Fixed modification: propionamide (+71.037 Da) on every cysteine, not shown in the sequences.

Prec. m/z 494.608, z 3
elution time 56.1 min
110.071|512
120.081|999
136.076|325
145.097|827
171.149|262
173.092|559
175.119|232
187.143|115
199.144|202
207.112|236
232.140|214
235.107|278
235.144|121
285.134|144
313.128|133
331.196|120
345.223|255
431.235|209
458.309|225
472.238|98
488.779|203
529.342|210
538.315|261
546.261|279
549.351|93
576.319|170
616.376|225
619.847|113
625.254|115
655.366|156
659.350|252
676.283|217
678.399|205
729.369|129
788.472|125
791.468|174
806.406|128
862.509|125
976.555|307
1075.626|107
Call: TAAYVNAIEKVFR
Assignment confidence: very high
Alternative assignments: n/a
PTMs: none; Theoretical neutral mass: 1480.8038 Da; Matched intensity: 54%; Organism: Bos taurus; Observed mass: 1480.802 Da
Peak identities: 120.081: imm(F) | 136.076: imm(Y) | 145.097: a2 | 173.092: b2 | 175.119: y1 | 207.112: internal-AY-CO | 235.107: internal-AY | 488.779: y8++ | 538.315: y9++ | 549.351: y4 | 619.847: y10++ | 655.366: y11++ | 678.399: y5 | 791.468: y6 | 862.509: y7 | 976.555: y8 | 1075.626: y9

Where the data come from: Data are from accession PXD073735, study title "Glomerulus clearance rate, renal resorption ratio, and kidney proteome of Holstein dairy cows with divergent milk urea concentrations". Derived from Bos taurus. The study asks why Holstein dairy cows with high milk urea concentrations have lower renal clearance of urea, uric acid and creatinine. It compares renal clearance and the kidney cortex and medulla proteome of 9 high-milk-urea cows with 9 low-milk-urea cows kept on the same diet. The sample: strain: German Holstein; material: kidney cortex and medulla; medium: total mixed ration, 15% crude protein. Digestion of the proteins employed trypsin. Recorded on Q Exactive HF.